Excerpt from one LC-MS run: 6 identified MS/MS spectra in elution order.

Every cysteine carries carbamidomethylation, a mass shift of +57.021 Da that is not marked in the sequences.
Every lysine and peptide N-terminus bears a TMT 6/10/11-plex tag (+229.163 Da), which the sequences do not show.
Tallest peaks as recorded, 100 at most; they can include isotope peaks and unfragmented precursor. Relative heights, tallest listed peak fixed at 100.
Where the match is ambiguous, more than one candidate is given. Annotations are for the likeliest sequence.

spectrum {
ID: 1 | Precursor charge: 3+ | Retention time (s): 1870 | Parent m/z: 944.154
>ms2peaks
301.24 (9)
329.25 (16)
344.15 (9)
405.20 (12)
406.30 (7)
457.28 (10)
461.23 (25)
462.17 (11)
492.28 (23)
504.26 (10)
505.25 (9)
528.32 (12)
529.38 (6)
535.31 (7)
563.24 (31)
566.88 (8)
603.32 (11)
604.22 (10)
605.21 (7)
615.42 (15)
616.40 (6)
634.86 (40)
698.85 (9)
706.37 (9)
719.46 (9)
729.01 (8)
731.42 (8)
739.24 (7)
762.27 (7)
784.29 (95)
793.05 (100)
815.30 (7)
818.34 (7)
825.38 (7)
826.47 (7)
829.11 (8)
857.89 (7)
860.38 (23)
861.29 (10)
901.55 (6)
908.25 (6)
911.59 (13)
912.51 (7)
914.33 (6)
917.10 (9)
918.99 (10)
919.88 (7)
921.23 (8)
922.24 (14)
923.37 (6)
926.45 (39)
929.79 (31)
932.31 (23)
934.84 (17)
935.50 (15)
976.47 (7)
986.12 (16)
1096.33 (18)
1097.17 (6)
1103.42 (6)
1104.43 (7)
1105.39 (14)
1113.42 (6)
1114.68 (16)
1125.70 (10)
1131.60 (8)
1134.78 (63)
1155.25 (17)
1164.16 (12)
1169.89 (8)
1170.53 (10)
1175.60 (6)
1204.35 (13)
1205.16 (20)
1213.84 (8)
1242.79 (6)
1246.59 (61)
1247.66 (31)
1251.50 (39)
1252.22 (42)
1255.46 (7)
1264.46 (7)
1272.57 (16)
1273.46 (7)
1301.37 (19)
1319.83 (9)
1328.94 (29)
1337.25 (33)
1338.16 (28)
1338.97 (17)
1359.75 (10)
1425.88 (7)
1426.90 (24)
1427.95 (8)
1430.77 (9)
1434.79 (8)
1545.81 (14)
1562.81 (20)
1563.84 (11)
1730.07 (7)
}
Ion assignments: 301.24 a1+; 329.25 b1+; 405.20 y3+; 492.28 b2+; 504.26 y4+; 535.31 a3+; 563.24 b3+; 603.32 y5+; 729.01 y13++; 731.42 b5+; 793.05 y14++; 818.34 b6+; 860.38 y8+; 861.29 y8+ M+1; 986.12 b16++; 1114.68 b19++; 1125.70 y10+ or y21-H2O++; 1131.60 b9+; 1134.78 y21++; 1155.25 b20-H2O++; 1164.16 b20++; 1170.53 y22++; 1213.84 b21++; 1246.59 b10+; 1247.66 b10+ M+1; 1251.50 y23++; 1319.83 b23-H2O++; 1328.94 b23++; 1359.75 y12+
Suggested sequence: VYAPASTLVDQPYANEGTVVVTER with a sodium ion in place of a proton (+21.982 Da); the site is not settled (prob. 90%)
Protein's organism: Homo sapiens

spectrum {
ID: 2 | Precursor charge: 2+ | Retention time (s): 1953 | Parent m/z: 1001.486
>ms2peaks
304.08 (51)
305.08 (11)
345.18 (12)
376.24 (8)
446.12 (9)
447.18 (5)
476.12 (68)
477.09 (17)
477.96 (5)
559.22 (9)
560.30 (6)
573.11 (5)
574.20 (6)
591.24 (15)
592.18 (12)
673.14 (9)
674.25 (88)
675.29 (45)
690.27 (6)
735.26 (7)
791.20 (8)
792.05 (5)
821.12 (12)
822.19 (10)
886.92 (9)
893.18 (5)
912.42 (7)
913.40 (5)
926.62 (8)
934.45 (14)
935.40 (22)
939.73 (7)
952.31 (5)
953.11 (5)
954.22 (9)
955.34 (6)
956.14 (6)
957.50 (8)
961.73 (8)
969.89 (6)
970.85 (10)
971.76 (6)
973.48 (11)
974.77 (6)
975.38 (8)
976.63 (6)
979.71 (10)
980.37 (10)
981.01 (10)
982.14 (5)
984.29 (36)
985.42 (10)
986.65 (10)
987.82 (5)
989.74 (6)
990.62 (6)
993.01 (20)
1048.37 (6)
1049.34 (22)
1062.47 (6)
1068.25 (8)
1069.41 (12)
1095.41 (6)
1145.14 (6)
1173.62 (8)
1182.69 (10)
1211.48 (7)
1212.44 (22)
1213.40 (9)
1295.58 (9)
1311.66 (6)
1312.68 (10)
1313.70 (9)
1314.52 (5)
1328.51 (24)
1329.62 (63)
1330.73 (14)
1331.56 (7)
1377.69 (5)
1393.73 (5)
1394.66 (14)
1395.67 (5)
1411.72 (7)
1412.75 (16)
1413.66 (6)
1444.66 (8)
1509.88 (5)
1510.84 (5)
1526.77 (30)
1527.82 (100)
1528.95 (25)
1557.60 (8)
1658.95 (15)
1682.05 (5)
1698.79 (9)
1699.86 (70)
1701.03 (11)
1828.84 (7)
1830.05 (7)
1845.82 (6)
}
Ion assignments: 304.08 y2+; 345.18 b1+; 446.12 b2+; 476.12 y4+; 477.09 y4+ M+1; 559.22 b3+; 573.11 y5-H2O+; 574.20 y5-NH3+; 591.24 y5+ or y10++; 673.14 y6-NH3+; 674.25 b4+; 675.29 b4+ M+1; 690.27 y6+; 791.20 y7+; 792.05 y7+ M+1; 934.45 b6+; 954.22 y8+; 955.34 y8+ M+1; 1048.37 b7+; 1068.25 y9+; 1211.48 b8+; 1295.58 b9-NH3+; 1312.68 b9+; 1313.70 b9+ M+1; 1328.51 y11+; 1393.73 b10-H2O+; 1394.66 b10-NH3+; 1395.67 b10-NH3+ M+1; 1411.72 b10+; 1526.77 b11+; 1698.79 b13+
Suggested sequence: DTIDFLNYTVN(deam)GDER (prob. 99%)
Bond coverage: 11 of 14 | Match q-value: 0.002 | Protein's organism: Homo sapiens

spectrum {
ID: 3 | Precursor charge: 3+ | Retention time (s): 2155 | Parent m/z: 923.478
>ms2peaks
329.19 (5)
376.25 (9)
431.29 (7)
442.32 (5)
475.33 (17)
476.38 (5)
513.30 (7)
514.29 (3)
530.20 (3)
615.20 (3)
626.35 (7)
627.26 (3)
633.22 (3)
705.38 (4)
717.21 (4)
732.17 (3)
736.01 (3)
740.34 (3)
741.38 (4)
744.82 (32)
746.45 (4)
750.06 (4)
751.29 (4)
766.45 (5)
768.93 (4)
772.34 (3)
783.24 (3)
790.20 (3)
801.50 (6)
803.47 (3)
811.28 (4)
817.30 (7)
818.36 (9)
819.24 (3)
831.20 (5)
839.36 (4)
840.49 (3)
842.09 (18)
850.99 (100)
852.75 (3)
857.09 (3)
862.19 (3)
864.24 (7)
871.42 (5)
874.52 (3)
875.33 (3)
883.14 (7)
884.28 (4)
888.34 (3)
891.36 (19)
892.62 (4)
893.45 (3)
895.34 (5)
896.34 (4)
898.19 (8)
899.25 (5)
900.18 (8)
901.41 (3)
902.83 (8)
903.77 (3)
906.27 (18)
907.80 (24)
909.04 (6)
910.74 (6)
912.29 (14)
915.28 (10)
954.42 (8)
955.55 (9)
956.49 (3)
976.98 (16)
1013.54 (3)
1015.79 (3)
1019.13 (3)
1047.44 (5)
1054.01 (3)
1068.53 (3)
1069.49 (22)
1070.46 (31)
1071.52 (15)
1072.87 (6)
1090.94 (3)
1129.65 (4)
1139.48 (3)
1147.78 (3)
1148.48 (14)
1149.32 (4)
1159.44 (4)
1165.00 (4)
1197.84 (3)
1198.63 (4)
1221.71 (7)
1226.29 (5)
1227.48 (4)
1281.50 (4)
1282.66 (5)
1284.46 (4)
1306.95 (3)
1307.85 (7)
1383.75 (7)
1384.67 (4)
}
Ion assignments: 329.19 b1+; 376.25 y1+; 442.32 b2+; 475.33 y2+; 476.38 y2+ M+1; 513.30 b3+; 514.29 b3+ M+1; 626.35 b4+; 627.26 b4+ M+1; 740.34 b5+; 744.82 y11++; 842.09 b14-H2O++ or y13-NH3++; 850.99 b14++; 907.80 y14++ or b15++; 1068.53 y7+; 1069.49 b8+; 1148.48 b9-H2O+; 1149.32 b9-H2O+ M+1
Suggested sequence: VIAINVDDPDAANYNDINDVK + a sodium ion in place of a proton (+21.982 Da) (site open) (prob. 90%)
Protein's organism: Homo sapiens

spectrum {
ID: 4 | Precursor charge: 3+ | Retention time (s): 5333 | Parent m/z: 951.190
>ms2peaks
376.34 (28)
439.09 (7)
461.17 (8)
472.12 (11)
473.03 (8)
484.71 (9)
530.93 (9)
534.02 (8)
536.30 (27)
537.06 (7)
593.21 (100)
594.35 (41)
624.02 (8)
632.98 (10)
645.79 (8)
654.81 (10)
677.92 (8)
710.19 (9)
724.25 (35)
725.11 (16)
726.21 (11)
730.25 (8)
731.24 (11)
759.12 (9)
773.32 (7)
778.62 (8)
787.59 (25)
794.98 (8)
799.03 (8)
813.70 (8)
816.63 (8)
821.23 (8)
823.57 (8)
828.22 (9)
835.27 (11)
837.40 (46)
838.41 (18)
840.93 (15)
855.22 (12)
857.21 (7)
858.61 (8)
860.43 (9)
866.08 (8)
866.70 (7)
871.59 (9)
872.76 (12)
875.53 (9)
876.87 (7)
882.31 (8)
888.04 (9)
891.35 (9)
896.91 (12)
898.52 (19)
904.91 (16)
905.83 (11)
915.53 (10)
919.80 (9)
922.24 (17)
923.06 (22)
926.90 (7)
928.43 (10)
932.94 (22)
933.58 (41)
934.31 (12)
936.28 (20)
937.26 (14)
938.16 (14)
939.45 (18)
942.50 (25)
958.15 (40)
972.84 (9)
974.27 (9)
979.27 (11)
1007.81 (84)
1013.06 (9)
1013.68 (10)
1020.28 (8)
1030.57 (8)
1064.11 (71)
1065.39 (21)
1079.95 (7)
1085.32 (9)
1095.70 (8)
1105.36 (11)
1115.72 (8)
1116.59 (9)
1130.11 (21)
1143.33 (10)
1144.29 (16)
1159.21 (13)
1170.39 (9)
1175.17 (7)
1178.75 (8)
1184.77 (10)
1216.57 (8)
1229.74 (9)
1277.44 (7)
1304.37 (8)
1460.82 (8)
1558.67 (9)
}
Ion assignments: 376.34 y1+; 472.12 b2+; 536.30 y2+; 593.21 y3+; 594.35 y3+ M+1; 724.25 y4+; 725.11 y4+ M+1; 730.25 b12++; 759.12 b13++; 787.59 b14++; 837.40 y5+; 838.41 y5+ M+1; 922.24 b17++; 936.28 y6+; 937.26 y6+ M+1; 939.45 y17++; 1007.81 y7+
Suggested sequence: LEPGSVCAVFGLGGVGLAVIMGCK selected as M+2 (prob. 90%)
Bond coverage: 12 of 23 | Protein's organism: Homo sapiens

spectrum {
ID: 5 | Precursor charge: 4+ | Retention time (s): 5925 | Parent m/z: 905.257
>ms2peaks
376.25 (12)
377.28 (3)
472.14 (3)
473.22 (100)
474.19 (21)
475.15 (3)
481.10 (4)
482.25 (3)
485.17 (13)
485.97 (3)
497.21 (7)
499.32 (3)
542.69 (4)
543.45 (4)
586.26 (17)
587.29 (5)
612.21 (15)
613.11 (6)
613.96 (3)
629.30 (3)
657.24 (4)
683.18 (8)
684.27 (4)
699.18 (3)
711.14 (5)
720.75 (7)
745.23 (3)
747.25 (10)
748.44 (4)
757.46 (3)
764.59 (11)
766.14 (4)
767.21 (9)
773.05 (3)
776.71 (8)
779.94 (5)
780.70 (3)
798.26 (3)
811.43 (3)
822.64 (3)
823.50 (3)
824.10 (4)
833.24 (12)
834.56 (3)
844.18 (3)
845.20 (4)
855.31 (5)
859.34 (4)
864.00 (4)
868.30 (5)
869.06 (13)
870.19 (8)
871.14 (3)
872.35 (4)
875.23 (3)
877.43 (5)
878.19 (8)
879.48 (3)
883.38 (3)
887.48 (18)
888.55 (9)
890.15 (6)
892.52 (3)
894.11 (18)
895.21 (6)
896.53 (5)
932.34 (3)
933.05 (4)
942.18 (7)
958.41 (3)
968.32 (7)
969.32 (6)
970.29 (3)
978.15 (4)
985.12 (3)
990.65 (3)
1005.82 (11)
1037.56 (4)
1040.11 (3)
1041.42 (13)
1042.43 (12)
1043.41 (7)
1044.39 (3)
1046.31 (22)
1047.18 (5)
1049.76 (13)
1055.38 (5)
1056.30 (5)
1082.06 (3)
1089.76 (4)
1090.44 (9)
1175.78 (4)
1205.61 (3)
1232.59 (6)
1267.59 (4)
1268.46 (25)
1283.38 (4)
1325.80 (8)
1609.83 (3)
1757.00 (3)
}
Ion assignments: 376.25 y1+; 377.28 y1+ M+1; 473.22 y2+; 474.19 y2+ M+1; 485.17 y7++; 586.26 y3+; 587.29 y3+ M+1; 657.24 y4+; 747.25 b5+; 748.44 b5+ M+1; 764.59 y13++; 872.35 y6+; 878.19 y15++; 1041.42 b7+; 1046.31 b19++; 1090.44 y20++; 1267.59 b24++; 1268.46 y10+
Suggested sequence: SVFAIFFPAATGILAGANISGDLADPQSAIPK (prob. 99%)
Bond coverage: 13 of 31 | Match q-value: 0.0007 | Protein's organism: Homo sapiens

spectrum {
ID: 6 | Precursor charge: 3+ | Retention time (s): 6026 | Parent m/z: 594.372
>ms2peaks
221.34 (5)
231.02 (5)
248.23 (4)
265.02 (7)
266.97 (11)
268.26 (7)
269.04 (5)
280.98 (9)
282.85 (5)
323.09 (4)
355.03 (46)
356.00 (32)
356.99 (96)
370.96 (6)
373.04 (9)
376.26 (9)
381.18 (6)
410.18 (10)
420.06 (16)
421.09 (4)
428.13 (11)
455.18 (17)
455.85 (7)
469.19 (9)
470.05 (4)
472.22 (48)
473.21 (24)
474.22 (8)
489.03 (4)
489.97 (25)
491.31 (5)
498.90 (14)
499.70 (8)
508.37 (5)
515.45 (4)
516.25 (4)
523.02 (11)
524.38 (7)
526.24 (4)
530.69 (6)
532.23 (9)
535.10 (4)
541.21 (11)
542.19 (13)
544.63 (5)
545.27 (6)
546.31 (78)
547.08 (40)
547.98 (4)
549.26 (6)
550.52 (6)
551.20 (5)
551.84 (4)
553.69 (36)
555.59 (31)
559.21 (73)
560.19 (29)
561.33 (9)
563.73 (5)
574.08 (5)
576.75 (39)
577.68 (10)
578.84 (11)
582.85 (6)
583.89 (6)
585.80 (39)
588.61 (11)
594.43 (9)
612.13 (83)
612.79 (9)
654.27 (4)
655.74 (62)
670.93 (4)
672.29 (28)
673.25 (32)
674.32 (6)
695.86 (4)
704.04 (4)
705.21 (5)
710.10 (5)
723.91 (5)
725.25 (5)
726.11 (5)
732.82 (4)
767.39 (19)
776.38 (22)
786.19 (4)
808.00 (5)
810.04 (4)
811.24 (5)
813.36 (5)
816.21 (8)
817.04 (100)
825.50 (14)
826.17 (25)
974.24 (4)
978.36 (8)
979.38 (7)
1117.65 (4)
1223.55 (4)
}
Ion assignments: 231.02 y2+; 455.18 b7++ or y5-NH3+; 472.22 y5+; 489.97 b8-H2O++; 498.90 b8++; 515.45 b3+; 541.21 y6-H2O+; 546.31 b9-H2O++; 555.59 b9++; 559.21 y6+; 560.19 y6+ M+1; 588.61 parent-H2O+++; 612.13 b10++ or b4+; 654.27 y7-H2O+; 655.74 b11++; 672.29 y7+; 725.25 b5+; 776.38 b14++; 825.50 b15++
Suggested sequence: TLAPLLASLLSPGSVL (prob. 90%)
Bond coverage: 8 of 15 | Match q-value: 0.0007 | Protein's organism: Homo sapiens

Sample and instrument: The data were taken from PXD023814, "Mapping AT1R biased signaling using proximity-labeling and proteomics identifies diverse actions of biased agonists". Species: Homo sapiens. Recorded for this sample: material: cells (streptavidin-enriched proximity-labeled proteins); genotype: doxycycline-inducible AT1R-APEX overexpression; extract: biotin-streptavidin enrichment; method: TMT multiplexed labeling, Orbitrap. The digest was prepared with trypsin. Method used for fragmentation: CID. Fragment m/z values are accurate only to about 0.5.